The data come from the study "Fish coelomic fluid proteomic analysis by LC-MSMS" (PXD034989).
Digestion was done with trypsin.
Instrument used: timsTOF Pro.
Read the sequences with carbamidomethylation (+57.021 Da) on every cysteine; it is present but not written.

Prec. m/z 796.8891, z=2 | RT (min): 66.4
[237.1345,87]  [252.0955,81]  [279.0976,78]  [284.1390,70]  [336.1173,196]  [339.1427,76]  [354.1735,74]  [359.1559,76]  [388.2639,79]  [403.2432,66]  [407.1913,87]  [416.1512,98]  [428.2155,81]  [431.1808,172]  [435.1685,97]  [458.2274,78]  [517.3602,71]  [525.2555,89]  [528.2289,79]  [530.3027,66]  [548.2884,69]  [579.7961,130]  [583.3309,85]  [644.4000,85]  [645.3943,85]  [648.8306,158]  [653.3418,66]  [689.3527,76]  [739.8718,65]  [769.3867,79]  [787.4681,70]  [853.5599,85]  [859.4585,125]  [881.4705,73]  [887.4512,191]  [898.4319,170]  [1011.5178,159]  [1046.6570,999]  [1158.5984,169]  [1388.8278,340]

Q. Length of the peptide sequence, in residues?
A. 14 residues.

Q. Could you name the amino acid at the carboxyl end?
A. The residue is arginine (R).

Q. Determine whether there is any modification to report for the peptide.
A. No, none.

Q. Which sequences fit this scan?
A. DYGVFLEDAGHTLR (99%)

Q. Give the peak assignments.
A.
583.3309 y5
769.3867 y7 +DA
898.4319 y8 +E
1011.5178 y9 +L
1158.5984 y10 +F
579.7961 y10^2
279.0976 b2 +DY
336.1173 b3 +G
648.8306 y12-H2O^2

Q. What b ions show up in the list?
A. b2 and b3.

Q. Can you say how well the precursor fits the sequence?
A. Theory gives m/z 796.8888; the error is then +0.4 ppm.

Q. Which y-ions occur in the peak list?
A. y5, y7, y8, y9 and y10.